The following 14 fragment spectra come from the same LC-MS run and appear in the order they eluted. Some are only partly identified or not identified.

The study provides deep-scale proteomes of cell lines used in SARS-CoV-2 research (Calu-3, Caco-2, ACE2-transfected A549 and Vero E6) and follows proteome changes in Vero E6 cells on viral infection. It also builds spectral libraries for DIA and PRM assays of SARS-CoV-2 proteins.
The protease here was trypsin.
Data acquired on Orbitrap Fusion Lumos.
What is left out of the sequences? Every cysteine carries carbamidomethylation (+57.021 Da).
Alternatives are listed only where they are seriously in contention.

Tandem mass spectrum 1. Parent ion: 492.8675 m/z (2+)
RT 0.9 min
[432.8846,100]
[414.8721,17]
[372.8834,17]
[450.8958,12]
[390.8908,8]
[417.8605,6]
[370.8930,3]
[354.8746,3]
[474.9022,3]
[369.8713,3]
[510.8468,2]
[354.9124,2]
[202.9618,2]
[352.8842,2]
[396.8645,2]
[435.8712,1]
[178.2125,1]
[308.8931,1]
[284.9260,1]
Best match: unassigned

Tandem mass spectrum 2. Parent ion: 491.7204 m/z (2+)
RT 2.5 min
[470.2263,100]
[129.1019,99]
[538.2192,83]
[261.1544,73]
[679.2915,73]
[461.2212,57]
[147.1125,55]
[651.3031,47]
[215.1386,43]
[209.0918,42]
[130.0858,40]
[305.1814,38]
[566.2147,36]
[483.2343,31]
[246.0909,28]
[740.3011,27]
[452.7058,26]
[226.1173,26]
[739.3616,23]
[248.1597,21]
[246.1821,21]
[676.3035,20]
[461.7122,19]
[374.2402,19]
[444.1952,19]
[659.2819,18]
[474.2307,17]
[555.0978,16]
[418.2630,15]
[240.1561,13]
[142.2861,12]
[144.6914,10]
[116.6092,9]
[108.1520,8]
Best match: no confident match

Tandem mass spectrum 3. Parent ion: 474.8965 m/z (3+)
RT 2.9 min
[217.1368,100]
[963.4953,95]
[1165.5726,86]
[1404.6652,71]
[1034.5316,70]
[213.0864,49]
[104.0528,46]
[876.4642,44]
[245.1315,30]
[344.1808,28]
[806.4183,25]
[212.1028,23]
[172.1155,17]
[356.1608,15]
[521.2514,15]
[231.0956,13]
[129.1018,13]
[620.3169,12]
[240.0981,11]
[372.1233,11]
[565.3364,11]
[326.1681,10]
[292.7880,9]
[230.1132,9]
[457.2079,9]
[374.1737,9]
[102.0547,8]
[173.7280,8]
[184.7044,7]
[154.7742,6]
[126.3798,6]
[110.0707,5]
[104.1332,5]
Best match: not identified

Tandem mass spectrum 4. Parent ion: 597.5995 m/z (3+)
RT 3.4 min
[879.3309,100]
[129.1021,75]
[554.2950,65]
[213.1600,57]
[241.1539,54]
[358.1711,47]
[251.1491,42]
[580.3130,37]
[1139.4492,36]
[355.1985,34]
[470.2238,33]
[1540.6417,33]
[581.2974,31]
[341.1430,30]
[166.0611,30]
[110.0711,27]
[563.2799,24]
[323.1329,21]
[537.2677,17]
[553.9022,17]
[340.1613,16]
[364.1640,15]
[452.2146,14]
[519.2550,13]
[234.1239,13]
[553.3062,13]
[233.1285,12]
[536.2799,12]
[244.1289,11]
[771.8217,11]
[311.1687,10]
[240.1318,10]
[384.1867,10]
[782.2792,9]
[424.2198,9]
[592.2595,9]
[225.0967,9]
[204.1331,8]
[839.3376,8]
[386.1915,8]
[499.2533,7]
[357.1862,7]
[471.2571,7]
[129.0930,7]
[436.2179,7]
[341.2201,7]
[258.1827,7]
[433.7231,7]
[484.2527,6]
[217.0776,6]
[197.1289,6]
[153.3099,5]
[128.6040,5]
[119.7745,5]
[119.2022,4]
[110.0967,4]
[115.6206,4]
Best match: IHSGEKPYPCEECGK
Match probability: 99%
Bond coverage: 6 of 14
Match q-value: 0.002
Ions assigned:
- imm H, 110.0711
- y1-H2O, 129.1021
- y2, 204.1331
- b2, 251.1491
- int(EKP), 355.1985
- y3, 364.1640
- y6, 782.2792
- y7, 879.3309
- y9, 1139.4492
- y13, 1540.6417

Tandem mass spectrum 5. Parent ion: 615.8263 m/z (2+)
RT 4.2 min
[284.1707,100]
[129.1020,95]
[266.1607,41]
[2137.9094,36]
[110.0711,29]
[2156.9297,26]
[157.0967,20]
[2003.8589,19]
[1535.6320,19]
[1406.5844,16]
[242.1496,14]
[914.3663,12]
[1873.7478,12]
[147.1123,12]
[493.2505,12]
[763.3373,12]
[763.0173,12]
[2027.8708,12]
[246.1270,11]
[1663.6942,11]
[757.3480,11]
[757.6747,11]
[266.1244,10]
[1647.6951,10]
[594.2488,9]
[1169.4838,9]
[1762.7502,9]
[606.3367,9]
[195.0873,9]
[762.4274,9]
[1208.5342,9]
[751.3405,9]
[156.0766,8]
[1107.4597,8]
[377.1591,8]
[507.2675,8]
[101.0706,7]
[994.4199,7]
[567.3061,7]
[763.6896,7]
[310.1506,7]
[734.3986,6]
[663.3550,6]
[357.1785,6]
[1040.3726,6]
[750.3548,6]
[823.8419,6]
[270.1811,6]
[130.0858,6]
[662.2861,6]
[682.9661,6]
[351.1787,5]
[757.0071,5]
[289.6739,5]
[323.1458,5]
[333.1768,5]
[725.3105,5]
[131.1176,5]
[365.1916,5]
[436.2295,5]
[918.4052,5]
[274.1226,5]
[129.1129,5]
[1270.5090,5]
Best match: no peptide assigned

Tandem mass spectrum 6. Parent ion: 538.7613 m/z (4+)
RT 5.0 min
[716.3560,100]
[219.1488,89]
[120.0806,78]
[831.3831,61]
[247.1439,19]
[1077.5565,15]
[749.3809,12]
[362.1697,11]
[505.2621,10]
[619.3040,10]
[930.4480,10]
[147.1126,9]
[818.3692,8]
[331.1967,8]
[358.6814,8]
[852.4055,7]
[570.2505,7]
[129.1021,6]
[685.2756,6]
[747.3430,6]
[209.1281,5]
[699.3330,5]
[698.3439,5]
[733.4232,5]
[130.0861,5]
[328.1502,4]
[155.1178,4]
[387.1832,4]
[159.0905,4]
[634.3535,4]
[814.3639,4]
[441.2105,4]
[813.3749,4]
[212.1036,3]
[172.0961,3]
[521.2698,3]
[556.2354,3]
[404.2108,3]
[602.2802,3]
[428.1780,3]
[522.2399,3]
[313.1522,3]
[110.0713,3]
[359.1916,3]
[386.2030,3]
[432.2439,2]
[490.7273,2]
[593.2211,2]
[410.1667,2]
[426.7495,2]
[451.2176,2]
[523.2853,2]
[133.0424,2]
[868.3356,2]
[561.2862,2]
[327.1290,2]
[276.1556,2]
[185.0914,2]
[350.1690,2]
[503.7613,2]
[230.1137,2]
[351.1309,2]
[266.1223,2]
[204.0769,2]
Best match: none found

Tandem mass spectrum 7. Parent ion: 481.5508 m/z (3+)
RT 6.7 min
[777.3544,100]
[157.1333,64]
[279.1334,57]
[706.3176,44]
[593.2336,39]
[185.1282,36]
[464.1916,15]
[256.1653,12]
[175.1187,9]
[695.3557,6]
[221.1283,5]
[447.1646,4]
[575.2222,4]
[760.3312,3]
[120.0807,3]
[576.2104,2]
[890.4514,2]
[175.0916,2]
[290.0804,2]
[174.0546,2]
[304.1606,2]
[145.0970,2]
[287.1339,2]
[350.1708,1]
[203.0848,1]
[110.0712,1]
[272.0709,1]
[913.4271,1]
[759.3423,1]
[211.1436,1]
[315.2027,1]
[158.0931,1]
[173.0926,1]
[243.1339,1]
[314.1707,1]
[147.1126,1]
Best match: unassigned

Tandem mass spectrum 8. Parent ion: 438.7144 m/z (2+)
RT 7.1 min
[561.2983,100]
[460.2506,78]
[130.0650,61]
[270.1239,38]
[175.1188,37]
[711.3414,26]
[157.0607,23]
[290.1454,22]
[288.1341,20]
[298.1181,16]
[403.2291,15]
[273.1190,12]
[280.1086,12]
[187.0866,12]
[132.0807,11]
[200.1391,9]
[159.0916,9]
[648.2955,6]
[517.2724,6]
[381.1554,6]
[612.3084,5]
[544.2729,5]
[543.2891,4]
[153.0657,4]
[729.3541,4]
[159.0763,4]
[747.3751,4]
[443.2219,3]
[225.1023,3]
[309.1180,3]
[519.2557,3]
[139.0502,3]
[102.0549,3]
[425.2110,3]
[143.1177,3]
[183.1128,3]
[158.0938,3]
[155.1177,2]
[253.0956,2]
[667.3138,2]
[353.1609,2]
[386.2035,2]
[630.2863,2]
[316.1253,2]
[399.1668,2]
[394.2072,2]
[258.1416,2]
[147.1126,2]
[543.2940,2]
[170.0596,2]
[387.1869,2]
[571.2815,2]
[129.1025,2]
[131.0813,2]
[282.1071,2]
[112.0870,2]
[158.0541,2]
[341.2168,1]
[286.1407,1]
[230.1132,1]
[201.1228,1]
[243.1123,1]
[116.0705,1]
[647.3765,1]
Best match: EWTGIDR
Match probability: 98%
Bond coverage: 6 of 6
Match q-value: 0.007
Ions assigned:
- a1, 102.0549
- imm R-NH3, 112.0870
- int(TG-CO), 131.0813
- y1-NH3, 158.0938
- int(TG), 159.0763
- imm W, 159.0916
- y1, 175.1188
- y2-NH3, 273.1190
- int(GID), 286.1407
- a2, 288.1341
- y2, 290.1454
- b2-H2O, 298.1181
- b2, 316.1253
- y3-NH3, 386.2035
- int(TGID), 387.1869
- b3-H2O, 399.1668
- y3, 403.2291
- y4-NH3, 443.2219
- y4, 460.2506
- y5-H2O, 543.2891
- y5-NH3, 544.2729
- y5, 561.2983
- y6, 747.3751

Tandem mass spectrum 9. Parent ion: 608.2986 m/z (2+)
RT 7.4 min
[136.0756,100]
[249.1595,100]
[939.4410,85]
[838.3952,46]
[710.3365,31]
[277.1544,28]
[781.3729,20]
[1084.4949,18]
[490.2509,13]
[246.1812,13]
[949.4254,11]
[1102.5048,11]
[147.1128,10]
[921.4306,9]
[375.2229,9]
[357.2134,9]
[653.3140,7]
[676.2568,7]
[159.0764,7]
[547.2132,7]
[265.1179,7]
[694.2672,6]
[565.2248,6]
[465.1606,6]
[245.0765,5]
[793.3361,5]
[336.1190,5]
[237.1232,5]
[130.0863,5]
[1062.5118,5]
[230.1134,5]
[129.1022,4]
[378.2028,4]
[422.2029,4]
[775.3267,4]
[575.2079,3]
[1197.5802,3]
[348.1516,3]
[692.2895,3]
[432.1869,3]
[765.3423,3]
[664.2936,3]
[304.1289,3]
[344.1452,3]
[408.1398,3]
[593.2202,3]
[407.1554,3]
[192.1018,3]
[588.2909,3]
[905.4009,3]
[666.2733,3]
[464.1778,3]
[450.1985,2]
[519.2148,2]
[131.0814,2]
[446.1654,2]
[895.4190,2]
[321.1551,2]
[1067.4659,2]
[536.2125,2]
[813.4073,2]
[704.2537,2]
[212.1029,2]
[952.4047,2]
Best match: none found

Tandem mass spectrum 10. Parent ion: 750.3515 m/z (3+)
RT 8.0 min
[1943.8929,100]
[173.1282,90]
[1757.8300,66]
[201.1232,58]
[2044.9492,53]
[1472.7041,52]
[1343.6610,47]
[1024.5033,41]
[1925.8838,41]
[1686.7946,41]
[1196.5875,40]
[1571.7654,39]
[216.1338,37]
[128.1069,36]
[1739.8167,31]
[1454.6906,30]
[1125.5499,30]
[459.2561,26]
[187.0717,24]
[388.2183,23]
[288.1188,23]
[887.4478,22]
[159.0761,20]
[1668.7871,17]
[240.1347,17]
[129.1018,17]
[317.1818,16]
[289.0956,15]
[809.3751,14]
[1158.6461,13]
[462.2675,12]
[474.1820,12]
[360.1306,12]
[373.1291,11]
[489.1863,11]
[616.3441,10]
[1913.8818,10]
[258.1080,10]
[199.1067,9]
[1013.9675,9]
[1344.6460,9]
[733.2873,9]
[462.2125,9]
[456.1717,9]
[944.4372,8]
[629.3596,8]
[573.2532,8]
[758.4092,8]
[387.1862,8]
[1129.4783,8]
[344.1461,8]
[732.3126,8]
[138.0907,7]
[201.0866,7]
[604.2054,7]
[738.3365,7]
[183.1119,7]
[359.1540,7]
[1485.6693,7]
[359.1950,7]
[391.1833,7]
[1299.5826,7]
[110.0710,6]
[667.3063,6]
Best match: none found

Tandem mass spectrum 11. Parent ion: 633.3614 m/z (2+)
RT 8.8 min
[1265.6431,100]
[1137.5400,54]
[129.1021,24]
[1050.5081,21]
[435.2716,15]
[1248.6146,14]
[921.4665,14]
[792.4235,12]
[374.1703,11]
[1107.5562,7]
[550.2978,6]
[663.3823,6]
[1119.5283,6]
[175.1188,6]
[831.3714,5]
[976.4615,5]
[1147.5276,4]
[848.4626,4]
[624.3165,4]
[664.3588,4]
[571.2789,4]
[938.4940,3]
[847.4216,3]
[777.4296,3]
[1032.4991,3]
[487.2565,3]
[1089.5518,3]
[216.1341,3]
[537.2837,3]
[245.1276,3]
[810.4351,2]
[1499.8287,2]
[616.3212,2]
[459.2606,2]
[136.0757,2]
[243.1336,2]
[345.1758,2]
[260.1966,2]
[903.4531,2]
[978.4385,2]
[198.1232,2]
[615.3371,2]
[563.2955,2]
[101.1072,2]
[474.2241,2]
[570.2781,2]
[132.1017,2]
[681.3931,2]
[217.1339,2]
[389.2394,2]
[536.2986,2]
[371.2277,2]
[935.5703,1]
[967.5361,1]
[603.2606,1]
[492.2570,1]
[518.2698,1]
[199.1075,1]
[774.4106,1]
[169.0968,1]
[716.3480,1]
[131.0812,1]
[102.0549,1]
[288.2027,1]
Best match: unassigned

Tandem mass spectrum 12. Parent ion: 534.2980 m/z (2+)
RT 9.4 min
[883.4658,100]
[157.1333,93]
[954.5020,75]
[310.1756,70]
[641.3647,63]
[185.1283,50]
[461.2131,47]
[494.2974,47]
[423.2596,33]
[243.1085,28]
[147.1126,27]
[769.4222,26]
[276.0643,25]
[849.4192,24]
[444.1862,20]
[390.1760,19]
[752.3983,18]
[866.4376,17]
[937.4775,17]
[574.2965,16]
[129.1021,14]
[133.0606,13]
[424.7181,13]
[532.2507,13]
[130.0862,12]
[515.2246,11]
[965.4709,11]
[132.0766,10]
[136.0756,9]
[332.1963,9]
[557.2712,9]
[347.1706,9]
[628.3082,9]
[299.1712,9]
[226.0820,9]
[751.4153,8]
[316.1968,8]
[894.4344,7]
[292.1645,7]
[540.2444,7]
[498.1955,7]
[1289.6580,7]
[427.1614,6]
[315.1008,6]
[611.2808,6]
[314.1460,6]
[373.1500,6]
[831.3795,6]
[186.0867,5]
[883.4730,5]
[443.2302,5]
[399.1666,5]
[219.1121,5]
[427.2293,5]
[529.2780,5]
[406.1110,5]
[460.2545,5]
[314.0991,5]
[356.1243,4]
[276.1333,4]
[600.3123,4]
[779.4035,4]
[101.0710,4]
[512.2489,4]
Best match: no confident match

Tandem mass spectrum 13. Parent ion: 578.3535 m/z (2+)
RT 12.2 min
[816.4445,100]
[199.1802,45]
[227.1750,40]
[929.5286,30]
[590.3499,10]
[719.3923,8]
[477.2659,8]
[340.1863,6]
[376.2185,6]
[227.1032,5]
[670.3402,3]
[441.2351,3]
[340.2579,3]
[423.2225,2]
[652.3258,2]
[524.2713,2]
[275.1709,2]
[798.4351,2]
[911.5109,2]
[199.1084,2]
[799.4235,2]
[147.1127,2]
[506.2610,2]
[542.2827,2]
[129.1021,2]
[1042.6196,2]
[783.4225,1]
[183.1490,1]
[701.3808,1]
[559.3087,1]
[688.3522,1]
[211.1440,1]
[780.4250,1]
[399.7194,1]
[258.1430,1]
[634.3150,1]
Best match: no reliable match

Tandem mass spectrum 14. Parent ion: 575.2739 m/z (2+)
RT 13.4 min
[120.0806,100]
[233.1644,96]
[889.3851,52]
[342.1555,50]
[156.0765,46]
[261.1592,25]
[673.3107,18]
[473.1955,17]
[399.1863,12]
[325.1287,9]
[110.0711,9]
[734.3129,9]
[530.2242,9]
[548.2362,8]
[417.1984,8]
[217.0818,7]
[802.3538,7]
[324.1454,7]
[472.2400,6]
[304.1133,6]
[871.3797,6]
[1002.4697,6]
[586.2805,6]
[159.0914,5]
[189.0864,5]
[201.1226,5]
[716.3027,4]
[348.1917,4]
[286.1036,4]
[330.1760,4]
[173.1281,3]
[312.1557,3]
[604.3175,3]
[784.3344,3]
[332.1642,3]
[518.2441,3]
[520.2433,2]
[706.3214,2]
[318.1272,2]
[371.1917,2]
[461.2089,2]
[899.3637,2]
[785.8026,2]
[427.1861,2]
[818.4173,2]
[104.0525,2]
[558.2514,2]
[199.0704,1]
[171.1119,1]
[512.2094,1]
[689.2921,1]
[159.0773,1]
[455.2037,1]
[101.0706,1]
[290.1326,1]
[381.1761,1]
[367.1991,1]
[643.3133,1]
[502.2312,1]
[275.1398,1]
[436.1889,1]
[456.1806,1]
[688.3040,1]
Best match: no confident match